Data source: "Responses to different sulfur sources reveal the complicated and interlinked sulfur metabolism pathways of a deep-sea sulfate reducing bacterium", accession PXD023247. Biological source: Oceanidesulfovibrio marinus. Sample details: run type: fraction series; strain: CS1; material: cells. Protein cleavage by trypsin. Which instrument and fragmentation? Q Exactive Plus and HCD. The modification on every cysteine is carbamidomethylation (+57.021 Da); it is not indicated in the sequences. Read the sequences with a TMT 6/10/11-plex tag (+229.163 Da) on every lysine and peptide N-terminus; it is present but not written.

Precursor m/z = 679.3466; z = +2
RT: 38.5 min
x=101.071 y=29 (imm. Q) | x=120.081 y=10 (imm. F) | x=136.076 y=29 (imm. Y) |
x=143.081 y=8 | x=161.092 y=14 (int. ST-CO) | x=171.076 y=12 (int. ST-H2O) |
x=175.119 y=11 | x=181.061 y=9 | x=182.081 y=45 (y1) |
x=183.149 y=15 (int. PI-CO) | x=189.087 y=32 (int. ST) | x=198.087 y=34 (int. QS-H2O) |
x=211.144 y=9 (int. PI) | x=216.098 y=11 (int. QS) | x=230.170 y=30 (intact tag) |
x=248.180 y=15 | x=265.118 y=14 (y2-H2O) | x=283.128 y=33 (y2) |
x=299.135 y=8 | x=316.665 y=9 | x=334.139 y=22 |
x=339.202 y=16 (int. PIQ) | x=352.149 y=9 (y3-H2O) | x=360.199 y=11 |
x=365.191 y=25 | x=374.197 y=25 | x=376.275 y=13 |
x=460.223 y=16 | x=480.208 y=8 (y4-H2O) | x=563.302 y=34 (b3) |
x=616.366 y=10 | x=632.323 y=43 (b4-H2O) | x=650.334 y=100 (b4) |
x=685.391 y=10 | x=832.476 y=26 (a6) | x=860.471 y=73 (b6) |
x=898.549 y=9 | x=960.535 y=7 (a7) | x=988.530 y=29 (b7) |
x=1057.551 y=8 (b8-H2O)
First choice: FGESPIQSTY [0.99]
Mods: only the fixed ones
Formula: C59[13C]4H93N12[15N]O20
Calculated mass: 1356.6764 Da
Error: +1.6 ppm
Backbone bonds with an ion: 6 of 9
Protein match: Pyruvate:ferredoxin oxidoreductase (nifJ, A0ABX6NC80)
Organism: Oceanidesulfovibrio marinus
Order taken from the database: F1-E3, P5-I6